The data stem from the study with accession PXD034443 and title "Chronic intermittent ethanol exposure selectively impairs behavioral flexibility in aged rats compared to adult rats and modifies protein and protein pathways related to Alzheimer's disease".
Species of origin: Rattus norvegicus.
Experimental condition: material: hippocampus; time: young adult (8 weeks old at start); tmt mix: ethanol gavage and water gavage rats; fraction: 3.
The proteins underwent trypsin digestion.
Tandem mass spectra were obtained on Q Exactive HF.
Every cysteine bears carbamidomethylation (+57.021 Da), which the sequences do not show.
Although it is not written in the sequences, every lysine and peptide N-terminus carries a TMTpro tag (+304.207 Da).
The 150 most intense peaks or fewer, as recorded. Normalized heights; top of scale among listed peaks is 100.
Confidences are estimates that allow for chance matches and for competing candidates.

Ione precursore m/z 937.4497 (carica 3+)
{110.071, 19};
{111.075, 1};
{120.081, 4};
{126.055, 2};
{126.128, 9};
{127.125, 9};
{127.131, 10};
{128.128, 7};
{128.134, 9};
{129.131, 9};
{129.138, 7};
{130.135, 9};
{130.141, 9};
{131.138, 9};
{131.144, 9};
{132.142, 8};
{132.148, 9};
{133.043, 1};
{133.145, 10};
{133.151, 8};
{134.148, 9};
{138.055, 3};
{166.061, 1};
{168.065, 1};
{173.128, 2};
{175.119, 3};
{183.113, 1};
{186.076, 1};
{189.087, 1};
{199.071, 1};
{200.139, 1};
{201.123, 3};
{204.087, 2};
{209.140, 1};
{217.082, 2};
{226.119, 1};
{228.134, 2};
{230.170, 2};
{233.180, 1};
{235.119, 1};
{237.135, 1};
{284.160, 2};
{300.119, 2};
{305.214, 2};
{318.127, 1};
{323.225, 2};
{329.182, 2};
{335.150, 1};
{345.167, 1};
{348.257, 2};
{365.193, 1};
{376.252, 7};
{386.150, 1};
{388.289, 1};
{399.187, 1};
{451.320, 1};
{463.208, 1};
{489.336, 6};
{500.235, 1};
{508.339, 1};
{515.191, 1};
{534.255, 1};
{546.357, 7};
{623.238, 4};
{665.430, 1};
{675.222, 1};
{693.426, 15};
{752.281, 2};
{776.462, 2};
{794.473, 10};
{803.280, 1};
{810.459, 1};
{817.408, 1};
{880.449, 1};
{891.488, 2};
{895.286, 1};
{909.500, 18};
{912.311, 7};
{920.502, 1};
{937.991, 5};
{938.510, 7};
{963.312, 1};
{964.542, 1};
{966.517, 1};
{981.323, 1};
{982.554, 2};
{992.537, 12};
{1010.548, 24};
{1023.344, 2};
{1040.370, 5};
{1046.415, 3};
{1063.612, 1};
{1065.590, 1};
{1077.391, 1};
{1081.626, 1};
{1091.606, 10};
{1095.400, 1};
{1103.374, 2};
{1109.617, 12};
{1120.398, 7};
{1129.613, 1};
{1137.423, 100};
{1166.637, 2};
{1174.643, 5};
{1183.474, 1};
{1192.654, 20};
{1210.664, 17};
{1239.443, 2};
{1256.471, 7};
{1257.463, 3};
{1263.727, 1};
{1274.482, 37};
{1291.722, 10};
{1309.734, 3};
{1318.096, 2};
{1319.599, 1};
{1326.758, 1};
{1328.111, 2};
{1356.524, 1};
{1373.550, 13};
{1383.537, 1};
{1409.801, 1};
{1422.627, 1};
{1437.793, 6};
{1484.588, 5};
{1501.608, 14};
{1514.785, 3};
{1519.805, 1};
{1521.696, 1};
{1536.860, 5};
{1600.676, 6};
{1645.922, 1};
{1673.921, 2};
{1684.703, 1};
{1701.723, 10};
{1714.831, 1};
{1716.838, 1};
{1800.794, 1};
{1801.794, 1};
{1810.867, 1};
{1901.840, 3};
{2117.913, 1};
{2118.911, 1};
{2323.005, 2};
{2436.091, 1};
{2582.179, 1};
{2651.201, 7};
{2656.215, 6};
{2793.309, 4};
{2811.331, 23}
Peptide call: ALGFTDTVTVQVHPQCECQCR
Reliability: 0.99
Competing matches: none
Modifications: only the fixed ones
Monoisotopic mass: 2809.3270 Da
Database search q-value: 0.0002
Protein match: Integrin beta (Itgb2, A0A9K3Y824)
Protein's organism: Rattus norvegicus
Order taken from the database: none
Peak annotations:
* 110.071 = imm(H)
* 111.075 = imm(H) M+1
* 120.081 = imm(F)
* 126.128 = reporter ion
* 127.125 = reporter ion
* 127.131 = reporter ion
* 128.128 = reporter ion
* 128.134 = reporter ion
* 129.131 = reporter ion
* 129.138 = reporter ion
* 130.135 = reporter ion
* 130.141 = reporter ion
* 131.138 = reporter ion
* 131.144 = reporter ion
* 132.142 = reporter ion
* 132.148 = reporter ion
* 133.043 = imm(C(cam))
* 133.145 = reporter ion
* 133.151 = reporter ion
* 134.148 = reporter ion
* 173.128 = TV-CO internal
* 175.119 = y1
* 183.113 = TV-H2O internal
* 189.087 = TD-CO internal
* 199.071 = TD-H2O internal
* 200.139 = VQ-CO internal
* 201.123 = TV internal
* 209.140 = VH-CO internal
* 217.082 = TD internal
* 226.119 = PQ internal
* 228.134 = VQ internal
* 235.119 = HP internal
* 237.135 = VH internal
* 300.119 = TDT-H2O internal
* 305.214 = tag ion
* 318.127 = TDT internal
* 329.182 = TVQ internal
* 335.150 = y2
* 348.257 = a1
* 365.193 = QVH internal
* 376.252 = b1
* 386.150 = PQC internal
* 463.208 = y3
* 489.336 = b2
* 515.191 = PQCE internal
* 546.357 = b3
* 623.238 = y4
* 665.430 = a4
* 675.222 = PQCEC internal
* 693.426 = b4
* 752.281 = y5
* 776.462 = b5-H2O
* 794.473 = b5
* 803.280 = PQCECQ internal
* 891.488 = b6-H2O
* 895.286 = y6-NH3
* 909.500 = b6
* 912.311 = y6
* 982.554 = a7
* 992.537 = b7-H2O
* 1010.548 = b7
* 1023.344 = y7-NH3
* 1040.370 = y7
* 1081.626 = a8
* 1091.606 = b8-H2O
* 1109.617 = b8
* 1120.398 = y8-NH3
* 1137.423 = y8
* 1192.654 = b9-H2O
* 1210.664 = b9
* 1256.471 = y9-H2O
* 1274.482 = y9
* 1291.722 = b10-H2O
* 1309.734 = b10
* 1356.524 = y10-NH3
* 1373.550 = y10
* 1409.801 = a11
* 1437.793 = b11
* 1484.588 = y11-NH3
* 1501.608 = y11
* 1536.860 = b12
* 1600.676 = y12
* 1645.922 = a13
* 1673.921 = b13
* 1684.703 = y13-NH3
* 1701.723 = y13
* 1800.794 = y14
* 1801.794 = y14 M+1
* 1901.840 = y15
* 2117.913 = y17
* 2118.911 = y17 M+1